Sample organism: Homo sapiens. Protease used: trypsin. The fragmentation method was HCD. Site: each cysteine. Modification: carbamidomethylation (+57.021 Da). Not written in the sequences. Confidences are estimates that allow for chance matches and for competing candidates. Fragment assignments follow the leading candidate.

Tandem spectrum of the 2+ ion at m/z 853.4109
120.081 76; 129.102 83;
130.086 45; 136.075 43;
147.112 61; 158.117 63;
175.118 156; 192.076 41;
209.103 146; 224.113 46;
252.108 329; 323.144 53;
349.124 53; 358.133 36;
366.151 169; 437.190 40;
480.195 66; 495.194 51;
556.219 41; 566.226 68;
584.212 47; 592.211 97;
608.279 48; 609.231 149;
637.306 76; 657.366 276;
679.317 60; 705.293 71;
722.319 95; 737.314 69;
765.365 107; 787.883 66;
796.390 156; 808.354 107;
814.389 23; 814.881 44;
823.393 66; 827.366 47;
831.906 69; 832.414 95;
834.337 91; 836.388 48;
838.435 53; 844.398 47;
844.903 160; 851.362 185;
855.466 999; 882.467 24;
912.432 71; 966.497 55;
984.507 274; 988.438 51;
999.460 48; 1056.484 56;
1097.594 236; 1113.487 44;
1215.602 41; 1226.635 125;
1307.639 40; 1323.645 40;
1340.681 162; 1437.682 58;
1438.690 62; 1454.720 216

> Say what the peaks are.
ion	m/z
y1 +R	175.118
y6	657.366
y8 +PT	855.466
y9 +E	984.507
y10 +L	1097.594
y11 +E	1226.635
y12 +N	1340.681
y13 +N	1454.720
y14²⁺ +H	796.390
b2 +(+43.01)-AH	252.108
b3 +N	366.151
b4 +N	480.195
b5 +E	609.231
b6 +L	722.319
b7 +E	851.362
y8-NH3	838.435
y9-H2O	966.497
y12-NH3	1323.645
y13-NH3	1437.682
y14-NH3²⁺	787.883
b3-NH3	349.124
b5-NH3	592.211
b6-NH3	705.293
b7-NH3	834.337
a2	224.113
parent-NH3²⁺	844.903
int(NNE)	358.133
int(HNNE)	495.194
y13-NH3+i	1438.690

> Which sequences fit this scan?
(+43.01)-AHNNELEPTPGNTLR
Reliability: firm